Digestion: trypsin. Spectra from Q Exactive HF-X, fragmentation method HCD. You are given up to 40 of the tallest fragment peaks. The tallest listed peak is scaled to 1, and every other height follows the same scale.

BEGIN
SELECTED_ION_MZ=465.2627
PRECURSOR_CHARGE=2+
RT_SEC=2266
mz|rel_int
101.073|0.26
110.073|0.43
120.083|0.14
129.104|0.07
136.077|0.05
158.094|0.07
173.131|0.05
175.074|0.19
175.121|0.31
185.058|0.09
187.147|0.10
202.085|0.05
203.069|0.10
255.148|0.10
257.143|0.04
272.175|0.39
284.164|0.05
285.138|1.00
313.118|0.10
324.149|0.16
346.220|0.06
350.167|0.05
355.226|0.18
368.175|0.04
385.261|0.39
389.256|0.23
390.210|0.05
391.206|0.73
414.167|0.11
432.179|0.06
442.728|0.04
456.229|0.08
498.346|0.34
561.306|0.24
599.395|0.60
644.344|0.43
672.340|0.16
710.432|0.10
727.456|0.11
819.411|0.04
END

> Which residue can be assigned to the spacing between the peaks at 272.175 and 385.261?
The spacing of 113.086 matches leucine or isoleucine (L/I), whose residue mass is 113.084.

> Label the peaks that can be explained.
175.12 y1 +R
272.18 y2 +P
385.26 y3 +L
498.35 y4 +I
599.40 y5 +T
727.46 y6 +Q
203.07 b2 +DS
432.18 b4 +QT
158.09 y1-NH3
255.15 y2-NH3
710.43 y6-NH3
355.23 y6-H2O^2
185.06 b2-H2O
313.12 b3-H2O
414.17 b4-H2O
175.07 a2
101.07 Q immonium

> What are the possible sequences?
* DSQTILPR 99%

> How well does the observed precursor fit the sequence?
Theoretical m/z = 465.2562, thus error = +14.0 ppm.

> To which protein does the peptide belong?
Xaa-Pro dipeptidyl-peptidase (C122C_1982, A0ABM9UZ87, Leuconostoc gasicomitatum), residues 266 to 273; the same sequence is also encoded elsewhere (other genes: 1).

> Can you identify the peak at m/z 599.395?
The annotation at m/z 599.395 is y5, which stands for the last 5 residues (TILPR), charge 1+.

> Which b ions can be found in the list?
b2 and b4.